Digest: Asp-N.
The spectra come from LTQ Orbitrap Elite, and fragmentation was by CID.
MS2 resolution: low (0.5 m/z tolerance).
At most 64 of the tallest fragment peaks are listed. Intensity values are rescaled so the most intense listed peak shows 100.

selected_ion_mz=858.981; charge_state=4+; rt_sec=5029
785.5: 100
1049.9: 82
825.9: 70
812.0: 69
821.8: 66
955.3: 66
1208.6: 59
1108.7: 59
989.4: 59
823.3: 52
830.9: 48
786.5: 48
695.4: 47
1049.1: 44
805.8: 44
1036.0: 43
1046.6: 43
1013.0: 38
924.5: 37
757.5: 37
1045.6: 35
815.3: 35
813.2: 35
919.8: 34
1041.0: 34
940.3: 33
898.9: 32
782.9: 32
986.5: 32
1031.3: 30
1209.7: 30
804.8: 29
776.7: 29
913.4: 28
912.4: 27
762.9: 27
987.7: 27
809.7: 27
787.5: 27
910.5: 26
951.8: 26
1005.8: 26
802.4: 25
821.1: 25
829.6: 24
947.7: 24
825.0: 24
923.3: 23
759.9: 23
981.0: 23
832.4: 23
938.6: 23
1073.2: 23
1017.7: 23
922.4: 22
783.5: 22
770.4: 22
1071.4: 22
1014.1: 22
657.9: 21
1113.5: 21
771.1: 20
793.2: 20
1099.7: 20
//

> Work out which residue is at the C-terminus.
Asparagine (N)

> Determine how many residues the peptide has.
Number of residues: 31.

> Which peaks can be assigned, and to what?
y7	695.4
y9 +KV	922.4
y11 +GE	1108.7
y17²⁺	898.9
y18²⁺ +I	955.3
y19²⁺ +T	1005.8
y20²⁺ +S	1049.1
y21²⁺ +K	1113.5
y29³⁺	1073.2
b7	785.5
b9 +PY	1045.6
b10 +Y	1208.6
b13²⁺ +KST	762.9
b17²⁺	986.5
b7 M+1	786.5
b10 M+1	1209.7

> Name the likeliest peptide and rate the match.
DTAERVLPYYKSTIVPHILKGEKVLIAAHGN
Assignment confidence: 99%
Next best: none found

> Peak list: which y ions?
y7, y9, y11, y17, y18, y19, y20, y21 and y29.

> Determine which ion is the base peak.
m/z 785.5 is assigned as b7, that is, the first 7 residues (DTAERVL), charge 1+.

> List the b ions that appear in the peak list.
b7, b9, b10, b13 and b17.